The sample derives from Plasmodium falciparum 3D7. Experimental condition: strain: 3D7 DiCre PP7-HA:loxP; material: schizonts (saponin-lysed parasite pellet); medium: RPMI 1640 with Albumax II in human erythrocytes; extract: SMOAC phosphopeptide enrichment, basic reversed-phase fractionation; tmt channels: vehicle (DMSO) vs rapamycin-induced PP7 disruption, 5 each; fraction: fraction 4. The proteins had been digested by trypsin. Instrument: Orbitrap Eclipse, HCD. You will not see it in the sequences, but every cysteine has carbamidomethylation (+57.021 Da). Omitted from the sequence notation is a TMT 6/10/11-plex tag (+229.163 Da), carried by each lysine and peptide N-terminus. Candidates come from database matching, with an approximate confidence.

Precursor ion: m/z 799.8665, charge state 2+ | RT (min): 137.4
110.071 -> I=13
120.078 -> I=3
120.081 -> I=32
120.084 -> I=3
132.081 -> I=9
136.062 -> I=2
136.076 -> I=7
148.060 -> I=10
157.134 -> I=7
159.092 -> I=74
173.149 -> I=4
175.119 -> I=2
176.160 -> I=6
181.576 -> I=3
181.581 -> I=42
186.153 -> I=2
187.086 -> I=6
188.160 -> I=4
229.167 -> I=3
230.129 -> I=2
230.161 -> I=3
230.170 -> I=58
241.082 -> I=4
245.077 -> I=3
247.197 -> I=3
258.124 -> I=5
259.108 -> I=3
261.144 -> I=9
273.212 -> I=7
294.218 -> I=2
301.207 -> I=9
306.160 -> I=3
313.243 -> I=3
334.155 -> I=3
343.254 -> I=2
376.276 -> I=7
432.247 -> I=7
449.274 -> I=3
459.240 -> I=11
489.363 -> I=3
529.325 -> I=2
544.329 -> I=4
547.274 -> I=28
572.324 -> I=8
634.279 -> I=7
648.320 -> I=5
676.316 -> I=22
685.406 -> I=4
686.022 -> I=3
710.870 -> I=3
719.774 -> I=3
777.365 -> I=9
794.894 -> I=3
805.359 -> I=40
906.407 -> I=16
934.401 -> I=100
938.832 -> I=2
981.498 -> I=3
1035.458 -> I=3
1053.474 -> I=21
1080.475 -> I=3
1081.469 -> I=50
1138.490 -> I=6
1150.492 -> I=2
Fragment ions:
ion	m/z
y1 +E	148.060
y2 +L	261.144
b1 +A	301.207
b2 +M	432.247
b3 +D	547.274
b4 +E	676.316
b5 +E	805.359
b6 +E	934.401
b7 +F	1081.469
a1	273.212
a4	648.320
a5	777.365
a6	906.407
a7	1053.474
int. WA-CO	230.129
int. DE	245.077
int. WA	258.124
int. FW-CO	306.160
int. FW	334.155
imm F	120.081
imm W	159.092
intact tag	230.170
Best hit: AMDEEEFWALE (99%)
Elemental formula: C69[13C]4H104N13[15N]O24S
Share of listed intensity explained: 70%
Bond coverage: 9 of 10
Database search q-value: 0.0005
Residues whose order the peaks leave open: W8-A9